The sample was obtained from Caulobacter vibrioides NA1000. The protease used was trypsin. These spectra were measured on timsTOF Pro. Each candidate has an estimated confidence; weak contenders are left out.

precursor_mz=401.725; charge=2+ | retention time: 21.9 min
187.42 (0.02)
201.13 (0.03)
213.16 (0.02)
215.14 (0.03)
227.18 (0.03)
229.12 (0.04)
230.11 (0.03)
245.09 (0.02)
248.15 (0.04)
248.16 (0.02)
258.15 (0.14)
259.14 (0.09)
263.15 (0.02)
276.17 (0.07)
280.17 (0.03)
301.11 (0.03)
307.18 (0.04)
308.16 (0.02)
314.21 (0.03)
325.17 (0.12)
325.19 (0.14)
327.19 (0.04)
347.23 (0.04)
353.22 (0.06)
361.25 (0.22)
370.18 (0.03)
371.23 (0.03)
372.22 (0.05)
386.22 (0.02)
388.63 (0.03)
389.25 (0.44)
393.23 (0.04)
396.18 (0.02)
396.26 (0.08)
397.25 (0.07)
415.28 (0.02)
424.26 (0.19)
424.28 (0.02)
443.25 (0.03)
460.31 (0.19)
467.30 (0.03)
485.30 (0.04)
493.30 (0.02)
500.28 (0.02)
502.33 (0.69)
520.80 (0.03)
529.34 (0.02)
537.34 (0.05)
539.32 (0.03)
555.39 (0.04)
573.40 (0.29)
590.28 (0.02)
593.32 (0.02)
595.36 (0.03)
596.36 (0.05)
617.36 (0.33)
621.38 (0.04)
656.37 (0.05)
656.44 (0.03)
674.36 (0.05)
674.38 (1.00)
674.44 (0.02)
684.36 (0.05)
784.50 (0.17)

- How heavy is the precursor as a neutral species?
  801.435 Da, from (m/z − 1.00728) × 2.

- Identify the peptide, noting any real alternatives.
  GAGDLLTR
Assignment confidence: 0.99

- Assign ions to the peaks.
  y2 (276.17), y3 (389.25), y4 (502.33), y5 (617.36), y6 (674.38), b4 (301.11), y2-NH3 (259.14), y3-NH3 (372.22), y4-NH3 (485.30), y6-H2O (656.37), b5-H2O (396.18), int DL (229.12)
Likely interfering peptide: QTLVLTK, 2+, precursor 401.76. Ions: b2 (230.11), y2 (248.16), y3 (361.25), y4 (460.31), y5 (573.40), y6 (674.44)